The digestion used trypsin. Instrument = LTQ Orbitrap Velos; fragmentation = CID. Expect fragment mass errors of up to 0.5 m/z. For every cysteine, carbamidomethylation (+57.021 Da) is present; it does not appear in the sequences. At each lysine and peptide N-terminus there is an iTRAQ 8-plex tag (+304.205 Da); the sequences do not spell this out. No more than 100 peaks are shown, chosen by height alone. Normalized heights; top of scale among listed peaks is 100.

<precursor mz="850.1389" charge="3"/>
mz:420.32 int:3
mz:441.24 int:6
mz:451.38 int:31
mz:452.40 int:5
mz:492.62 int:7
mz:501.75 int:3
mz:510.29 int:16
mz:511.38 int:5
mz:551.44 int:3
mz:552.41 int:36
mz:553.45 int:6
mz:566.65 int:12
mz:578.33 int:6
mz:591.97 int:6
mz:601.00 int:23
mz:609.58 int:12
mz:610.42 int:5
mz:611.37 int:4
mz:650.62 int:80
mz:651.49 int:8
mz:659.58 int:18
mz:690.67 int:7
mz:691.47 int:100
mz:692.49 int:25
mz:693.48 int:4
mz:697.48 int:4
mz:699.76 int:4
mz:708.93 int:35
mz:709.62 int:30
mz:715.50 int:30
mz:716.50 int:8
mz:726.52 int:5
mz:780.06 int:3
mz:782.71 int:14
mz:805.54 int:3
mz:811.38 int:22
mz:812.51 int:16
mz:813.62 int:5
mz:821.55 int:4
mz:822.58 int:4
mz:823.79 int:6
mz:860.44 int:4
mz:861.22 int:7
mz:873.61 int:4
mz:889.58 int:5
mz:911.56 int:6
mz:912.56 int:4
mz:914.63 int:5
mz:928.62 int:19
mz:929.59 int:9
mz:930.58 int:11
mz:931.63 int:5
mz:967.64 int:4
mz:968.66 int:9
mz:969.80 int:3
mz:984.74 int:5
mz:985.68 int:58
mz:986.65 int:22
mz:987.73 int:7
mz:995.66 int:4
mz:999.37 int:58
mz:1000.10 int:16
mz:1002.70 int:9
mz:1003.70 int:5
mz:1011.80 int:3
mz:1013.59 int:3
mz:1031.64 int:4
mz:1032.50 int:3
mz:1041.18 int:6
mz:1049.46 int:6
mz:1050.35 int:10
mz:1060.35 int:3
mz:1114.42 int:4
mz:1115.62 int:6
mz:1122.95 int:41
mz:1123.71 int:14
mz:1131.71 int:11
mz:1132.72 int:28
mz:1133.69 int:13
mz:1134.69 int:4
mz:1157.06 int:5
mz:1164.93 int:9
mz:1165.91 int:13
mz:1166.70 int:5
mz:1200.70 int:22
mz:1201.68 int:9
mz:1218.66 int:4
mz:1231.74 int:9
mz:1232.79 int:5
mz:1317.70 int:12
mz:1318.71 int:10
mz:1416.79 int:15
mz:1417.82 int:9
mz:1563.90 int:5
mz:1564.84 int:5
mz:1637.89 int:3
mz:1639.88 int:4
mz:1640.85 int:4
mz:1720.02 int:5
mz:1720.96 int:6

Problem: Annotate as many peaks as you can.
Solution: 451.38 y1, 552.41 y2, 715.50 y3, 928.62 y5, 985.68 y6, 1132.72 y7, 1231.74 y8, 709.62 y10++, 420.32 b1, 578.33 b3, 691.47 b4, 889.58 b6, 1002.70 b7, 1131.71 b8, 1218.66 b9, 1317.70 b10, 659.58 b10++, 1416.79 b11, 708.93 b11++, 1563.90 b12, 782.71 b12++, 1720.02 b14, 999.37 b16++, 697.48 y3-H2O, 911.56 y5-NH3, 967.64 y6-H2O, 968.66 y6-NH3, 1115.62 y7-NH3, 1200.70 b9-H2O, 601.00 b9-H2O++, 650.62 b10-H2O++, 811.38 b13++ or y4-H2O, 452.40 y1 13C, 553.45 y2 13C, 692.49 b4 13C, 716.50 y3 13C, 912.56 y5-NH3 13C, 969.80 y6-NH3 13C, 986.65 y6 13C, 1003.70 b7 13C, 1133.69 y7 13C, 1201.68 b9-H2O 13C, 1232.79 y8 13C, 1318.71 b10 13C, 1564.84 b12 13C, 1720.96 b14 13C

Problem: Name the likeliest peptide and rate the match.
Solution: DSAIPTLESVVFGVNYTK
Confidence in the match: confident, 99%

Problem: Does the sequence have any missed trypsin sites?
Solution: Zero missed sites.